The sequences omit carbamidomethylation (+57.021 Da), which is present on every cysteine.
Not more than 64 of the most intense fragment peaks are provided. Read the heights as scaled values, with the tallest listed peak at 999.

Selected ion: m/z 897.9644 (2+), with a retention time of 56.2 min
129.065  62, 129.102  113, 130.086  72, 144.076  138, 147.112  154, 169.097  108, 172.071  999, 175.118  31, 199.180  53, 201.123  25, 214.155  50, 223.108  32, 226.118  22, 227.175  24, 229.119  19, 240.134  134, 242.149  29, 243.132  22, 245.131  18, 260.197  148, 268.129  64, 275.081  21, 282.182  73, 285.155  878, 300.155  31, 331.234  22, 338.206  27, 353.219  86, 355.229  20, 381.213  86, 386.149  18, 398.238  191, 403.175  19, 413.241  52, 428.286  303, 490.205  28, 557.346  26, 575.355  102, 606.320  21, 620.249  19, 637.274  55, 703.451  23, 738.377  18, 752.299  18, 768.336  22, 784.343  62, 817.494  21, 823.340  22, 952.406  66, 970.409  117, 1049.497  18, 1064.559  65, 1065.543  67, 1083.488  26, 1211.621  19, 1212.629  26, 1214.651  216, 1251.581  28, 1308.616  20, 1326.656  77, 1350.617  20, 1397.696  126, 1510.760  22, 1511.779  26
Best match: (carb)-QLLADFSCNKFPAIK
ID confidence: 0.99
Formula: C81H127N21O23S
Calculated mass: 1793.9134 Da
Error: +0.4 ppm
Share of listed intensity explained: 75%
Protein: Protein-glutamine gamma-glutamyltransferase E (TGM3, Q08188)
Position in protein: 670-684
Taxon: Homo sapiens
Order not fixed by the main ion series: S7-C8
Fragment matches: 129.102 is y1-H2O, 130.086 is y1-NH3, 144.076 is a1, 147.112 is y1, 169.097 is PA internal, 172.071 is b1, 199.180 is LL-CO internal, 227.175 is LL internal, 245.131 is FP internal, 260.197 is y2, 268.129 is b2-NH3, 275.081 is CN internal, 282.182 is PAI internal, 285.155 is b2, 300.155 is LAD internal, 331.234 is y3, 381.213 is b3-NH3, 398.238 is b3, 403.175 is CNK internal, 413.241 is LLAD internal, 428.286 is y4, 490.205 is SCNK internal, 575.355 is y5, 606.320 is y10++, 703.451 is y6, 817.494 is y7, 1064.559 is y9, 1211.621 is y10, 1212.629 is y10 M+1, 1326.656 is y11, 1350.617 is b11-NH3, 1397.696 is y12, 1510.760 is y13

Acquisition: The sample is from Homo sapiens. Sample conditions: material: lung tissue; clinical group: lung squamous cell carcinoma tumor; method: label-free LC-MS/MS, Q Exactive, basic reversed-phase fractionation; fraction: bRPLC fraction 12. Cleaved with trypsin. The data were collected using HCD fragmentation.